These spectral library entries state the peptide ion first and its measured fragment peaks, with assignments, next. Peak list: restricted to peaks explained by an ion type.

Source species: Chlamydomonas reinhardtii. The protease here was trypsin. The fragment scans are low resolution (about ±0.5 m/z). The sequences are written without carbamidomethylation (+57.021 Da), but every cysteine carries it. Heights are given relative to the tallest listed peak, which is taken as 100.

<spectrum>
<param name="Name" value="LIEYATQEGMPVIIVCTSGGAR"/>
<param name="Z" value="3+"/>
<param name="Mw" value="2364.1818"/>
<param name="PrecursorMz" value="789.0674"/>
<m_z>360.23 404.25 447.32 460.80 548.23 549.19 590.34 615.58 667.08 691.41 708.36 714.53 723.58 771.00 774.02 807.46 808.47 819.47 829.69 838.39 888.68 909.68 920.56 921.50 948.50 949.56 994.78 1003.50 1005.69 1023.07 1033.67 1070.22 1096.37 1136.55 1137.59 1332.78 1333.78 1445.79 1446.92 1558.91</m_z>
<rel_int>37 10 27 10 42 8 10 37 36 8 100 16 87 15 12 67 23 13 65 13 13 12 38 17 15 7 50 8 18 11 15 9 10 51 35 22 11 28 11 12</rel_int>
<label>"y4" "y8^2" "y5" "y9^2" "y6" "y6+i" "b5" "y12^2" "b12^2" "b6" "y7" "b13-H2O^2" "b13^2" "b14-H2O^2" "y15^2" "y8" "y8+i" "b7" "b15^2" "y16^2" "y17^2" "b16^2" "y9" "y9+i" "b8" "b8+i" "b18-H2O^2" "b18^2" "y19^2 or b9" "b19-H2O^2" "y10" "y20^2" "b21^2" "b10" "b10+i" "b12" "b12+i" "b13" "b13+i" "b14"</label>
</spectrum>
Certainty: secure, 99%

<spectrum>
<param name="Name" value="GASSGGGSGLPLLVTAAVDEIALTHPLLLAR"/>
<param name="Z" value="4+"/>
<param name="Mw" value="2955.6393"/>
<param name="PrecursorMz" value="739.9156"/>
<m_z>410.45 517.52 552.97 602.34 619.10 628.03 654.60 663.59 682.57 683.47 699.12 731.45 781.26 816.74 819.40 852.26 902.82 927.26 941.57 942.64 952.38 962.76 1008.91 1054.65 1055.64 1069.85 1153.64</m_z>
<rel_int>12 14 7 13 29 18 74 13 10 5 28 30 66 100 5 55 74 5 12 8 29 12 7 16 9 6 7</rel_int>
<label>"y7^2" "y9^2" "y10^2" "y17^3" "b15-H2O^2" "b15^2" "b16-H2O^2" "b16^2" "y6" "y6+i" "b17^2" "b10 or y13^2" "y14^2" "y15^2" "y7" "y16^2" "y17^2" "b21^2" "b12" "b12+i" "y18^2" "b22^2" "y19^2" "b13" "b13+i" "b24^2" "b14"</label>
</spectrum>
Certainty: secure, 99%